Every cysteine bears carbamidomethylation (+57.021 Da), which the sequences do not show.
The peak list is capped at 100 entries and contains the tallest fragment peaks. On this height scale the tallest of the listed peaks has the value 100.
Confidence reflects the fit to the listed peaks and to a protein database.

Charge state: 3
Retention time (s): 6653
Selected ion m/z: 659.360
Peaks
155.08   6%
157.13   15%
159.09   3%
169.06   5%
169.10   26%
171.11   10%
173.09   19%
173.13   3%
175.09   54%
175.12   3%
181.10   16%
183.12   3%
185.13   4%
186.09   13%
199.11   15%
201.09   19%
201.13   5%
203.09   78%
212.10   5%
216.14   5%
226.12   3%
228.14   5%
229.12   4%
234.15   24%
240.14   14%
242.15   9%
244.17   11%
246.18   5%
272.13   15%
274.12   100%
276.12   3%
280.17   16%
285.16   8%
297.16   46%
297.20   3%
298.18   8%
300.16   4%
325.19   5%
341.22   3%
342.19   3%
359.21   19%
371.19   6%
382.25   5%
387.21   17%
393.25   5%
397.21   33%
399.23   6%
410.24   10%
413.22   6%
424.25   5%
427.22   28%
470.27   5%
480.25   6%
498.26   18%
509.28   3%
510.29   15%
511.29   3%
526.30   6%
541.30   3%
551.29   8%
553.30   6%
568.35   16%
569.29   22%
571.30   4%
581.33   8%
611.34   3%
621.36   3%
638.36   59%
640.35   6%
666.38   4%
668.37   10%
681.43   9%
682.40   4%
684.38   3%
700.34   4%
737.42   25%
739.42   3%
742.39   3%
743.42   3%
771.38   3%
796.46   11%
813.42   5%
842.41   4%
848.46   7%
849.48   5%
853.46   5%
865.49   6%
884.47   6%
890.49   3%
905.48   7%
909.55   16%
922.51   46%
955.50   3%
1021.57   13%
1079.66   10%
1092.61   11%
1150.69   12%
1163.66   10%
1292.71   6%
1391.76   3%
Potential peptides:
- AMAIPTVEAAVGQVGAIYSK | 0.99
Explained intensity: 68%
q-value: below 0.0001
Order not fixed by the main ion series: A1-M2, P5-T6, S19-K20
Fragment annotation: 274.12 = b3, 203.09 = b2, 638.36 = y6, 175.09 = a2, 922.51 = y9, 397.21 = y3, 427.22 = int PTVE, 737.42 = y7, 234.15 = y2, 569.29 = int PTVEAA, 173.09 = int EA-CO, 359.21 = a4, 201.09 = int EA, 498.26 = int PTVEA, 387.21 = b4, 280.17 = int PTV-H2O, 157.13 = int AI-CO, 199.11 = y3++, 272.13 = int EAA, 510.29 = y4, 186.09 = int GQ, 1021.57 = y10, 1092.61 = y11, 171.11 = int AV, 1163.66 = y12, 242.15 = int AAV, 285.16 = int VGQ, 581.33 = y5, 298.18 = int PTV, 848.46 = y8-NH3, 905.48 = y9-NH3, 865.49 = y8, 371.19 = int VEAA, 884.47 = b9, 813.42 = b8, 216.14 = y2-H2O, 228.14 = int QV, 201.13 = int TV, 300.16 = int VEA, 185.13 = int AI, 1391.76 = y14, 684.38 = b7, 183.12 = int TV-H2O, 173.13 = int TV-CO, 511.29 = y10++, 341.22 = int VGAI, 955.50 = b10

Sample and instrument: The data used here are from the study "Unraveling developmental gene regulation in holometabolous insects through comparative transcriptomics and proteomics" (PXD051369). The biological source of the sample is Bombyx mori. Recorded for this sample: material: whole animal; time: egg, freshly laid (white); stage: egg. Digestion protease: trypsin. The mass spectrometer used was Orbitrap Exploris 480, with HCD as the fragmentation method.